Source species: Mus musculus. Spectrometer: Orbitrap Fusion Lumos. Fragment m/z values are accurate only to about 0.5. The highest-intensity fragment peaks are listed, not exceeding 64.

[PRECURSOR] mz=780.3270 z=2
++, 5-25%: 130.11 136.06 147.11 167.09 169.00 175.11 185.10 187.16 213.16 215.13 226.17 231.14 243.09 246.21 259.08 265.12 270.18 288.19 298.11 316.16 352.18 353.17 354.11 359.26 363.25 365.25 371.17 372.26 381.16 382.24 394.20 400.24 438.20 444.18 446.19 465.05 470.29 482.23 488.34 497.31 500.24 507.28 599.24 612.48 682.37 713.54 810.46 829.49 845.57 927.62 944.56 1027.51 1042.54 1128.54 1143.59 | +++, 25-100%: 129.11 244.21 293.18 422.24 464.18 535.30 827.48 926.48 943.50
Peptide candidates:
1) EGETTVNTETSS[Phospho]PK (prob. 0.80)
2) EGETTVNTETS[Phospho]SPK (prob. 0.15)
Species: Mus musculus
Ions assigned (top candidate): 129.11: y1-H2O | 147.11: y1 | 187.16: b2 | 226.17: y2-H2O | 244.21: y2 | 288.19: a3 | 298.11: b3-H2O | 316.16: b3 | 394.20: y3-NH3 | 400.24: y4-H3PO4 | 500.24: b5-H2O | 599.24: y5 or b6-H2O | 829.49: y7 | 845.57: y8-H3PO4 | 943.50: y8 or b9-H2O | 1042.54: y9 | 1143.59: y10